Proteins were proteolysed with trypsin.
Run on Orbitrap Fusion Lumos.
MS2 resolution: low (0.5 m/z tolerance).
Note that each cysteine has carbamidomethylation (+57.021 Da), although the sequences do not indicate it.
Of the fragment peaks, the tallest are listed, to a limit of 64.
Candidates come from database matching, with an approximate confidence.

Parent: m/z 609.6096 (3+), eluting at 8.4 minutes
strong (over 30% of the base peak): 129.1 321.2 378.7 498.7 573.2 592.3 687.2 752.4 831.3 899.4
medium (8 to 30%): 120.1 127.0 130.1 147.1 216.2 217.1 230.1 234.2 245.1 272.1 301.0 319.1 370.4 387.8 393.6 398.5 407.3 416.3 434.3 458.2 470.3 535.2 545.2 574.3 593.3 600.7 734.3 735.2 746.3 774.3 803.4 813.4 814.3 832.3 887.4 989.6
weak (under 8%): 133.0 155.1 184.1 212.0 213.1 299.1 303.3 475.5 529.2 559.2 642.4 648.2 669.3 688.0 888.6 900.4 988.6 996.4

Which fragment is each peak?
120.1 [immonium F], 129.1 [a1 or y1-H2O], 147.1 [y1], 216.2 [y2-H2O], 217.1 [y2-NH3], 234.2 [y2], 272.1 [b2], 303.3 [y3-H2O], 321.2 [y3], 387.8 [b6²⁺], 416.3 [y4-H2O or b7²⁺], 434.3 [y4], 458.2 [b3], 498.7 [y9²⁺], 529.2 [b9-H2O²⁺], 535.2 [y5], 545.2 [a4], 573.2 [b4], 592.3 [y6], 593.3 [y6 13C], 669.3 [b5-H2O], 687.2 [b5], 746.3 [a6], 752.4 [y7], 774.3 [b6], 803.4 [a7], 813.4 [b7-H2O], 814.3 [b7-NH3], 831.3 [b7], 832.3 [b7 13C], 899.4 [y8], 900.4 [y8 13C], 996.4 [y9]

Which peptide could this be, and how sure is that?
RDWDNSGPFCGTISSK (prob. 0.99)

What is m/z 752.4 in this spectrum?
The signal at m/z 752.4 is annotated y7: the last 7 residues (CGTISSK), charge 1+.